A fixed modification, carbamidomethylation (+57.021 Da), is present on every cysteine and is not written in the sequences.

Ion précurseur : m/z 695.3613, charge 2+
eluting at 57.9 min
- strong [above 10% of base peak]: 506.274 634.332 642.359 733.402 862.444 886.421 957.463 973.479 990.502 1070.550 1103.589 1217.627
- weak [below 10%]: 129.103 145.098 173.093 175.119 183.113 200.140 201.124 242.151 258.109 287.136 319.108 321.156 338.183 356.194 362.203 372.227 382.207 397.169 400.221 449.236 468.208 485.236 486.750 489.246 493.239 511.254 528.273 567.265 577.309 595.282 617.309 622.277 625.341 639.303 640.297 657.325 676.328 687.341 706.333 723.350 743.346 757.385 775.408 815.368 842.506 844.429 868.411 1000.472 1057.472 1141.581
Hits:
  TANLQEVGAPAYR (very high)
PTMs: none
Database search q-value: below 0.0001
Protein: DEAH-box RNA/DNA helicase, putative (BN1205_009850, B9QI34)
Residues: 1982-1994
Taxon: Toxoplasma gondii
Order not shown by the fragments: T1-A2, P10-A11
Peak identities: y1 +R at 175.119, y2 +Y at 338.183, y4 +PA at 506.274, y5 +A at 577.309, y6 +G at 634.332, y7 +V at 733.402, y8 +E at 862.444, y9 +Q at 990.502, y10 +L at 1103.589, y11 +N at 1217.627, b2 +TA at 173.093, b3 +N at 287.136, b4 +L at 400.221, b5 +Q at 528.273, b6 +E at 657.325, y2-17 at 321.156, y4-17 at 489.246, y6-17 at 617.309, y8-18 at 844.429, y9-17 at 973.479, y9-18^2 at 486.750, b4-18 at 382.207, b5-17 at 511.254, b6-17 at 640.297, a2 at 145.098, a4 at 372.227, int(LQ) at 242.151, int(QE) at 258.109, int(NLQ) at 356.194, int(NLQE) at 485.236

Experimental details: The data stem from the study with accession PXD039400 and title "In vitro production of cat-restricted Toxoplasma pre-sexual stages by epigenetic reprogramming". Species in the dataset: Homo sapiens and Toxoplasma gondii RH. Sample conditions: strain: RH AP2XII-1 mAID / AP2XI-2 mAID; material: infected human foreskin fibroblast cells; genotype: AP2XII-1 and AP2XI-2 conditional double knockdown (auxin-inducible degron); treatment: indole-3-acetic acid (AP2 depletion); time: 48 h; medium: DMEM with 10% fetal bovine serum. For digestion, trypsin was used. The instrument in this experiment was Q Exactive HF.